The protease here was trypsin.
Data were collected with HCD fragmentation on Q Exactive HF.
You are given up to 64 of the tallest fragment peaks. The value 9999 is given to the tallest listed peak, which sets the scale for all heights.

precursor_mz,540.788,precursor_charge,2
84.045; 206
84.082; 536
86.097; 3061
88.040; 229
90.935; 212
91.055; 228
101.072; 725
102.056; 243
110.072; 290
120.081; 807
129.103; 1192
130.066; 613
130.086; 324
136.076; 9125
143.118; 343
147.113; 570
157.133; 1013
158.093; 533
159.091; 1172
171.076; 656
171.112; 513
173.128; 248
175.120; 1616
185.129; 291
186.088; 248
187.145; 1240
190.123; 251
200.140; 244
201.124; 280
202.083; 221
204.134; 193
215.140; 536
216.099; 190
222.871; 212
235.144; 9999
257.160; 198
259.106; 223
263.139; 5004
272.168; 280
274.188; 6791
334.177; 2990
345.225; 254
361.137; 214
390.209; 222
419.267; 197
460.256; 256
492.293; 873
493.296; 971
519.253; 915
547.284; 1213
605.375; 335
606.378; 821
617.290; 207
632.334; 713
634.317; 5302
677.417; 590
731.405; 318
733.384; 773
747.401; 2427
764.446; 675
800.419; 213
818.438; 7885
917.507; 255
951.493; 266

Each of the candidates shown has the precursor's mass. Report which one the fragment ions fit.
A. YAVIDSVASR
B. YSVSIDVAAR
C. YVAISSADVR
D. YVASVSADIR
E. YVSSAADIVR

Select C (YVAISSADVR). Match counts for b and y ions: 5 for A, 3 for B, 10 for C, 6 for D and 6 for E.

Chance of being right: 99%
Explained peaks:
  175.120 y1
  274.188 y2
  460.256 y4
  547.284 y5
  634.317 y6
  747.401 y7
  818.438 y8
  917.507 y9
  263.139 b2
  334.177 b3
  158.093 y1-NH3
  257.160 y2-NH3
  617.290 y6-NH3
  235.144 a2
  143.118 internal VA-CO
  157.133 internal AI-CO
  171.112 internal VA
  173.128 internal IS-CO
  185.129 internal AI
  201.124 internal IS
  361.137 internal SSAD
  86.097 imm L/I
  88.040 imm D
  136.076 imm Y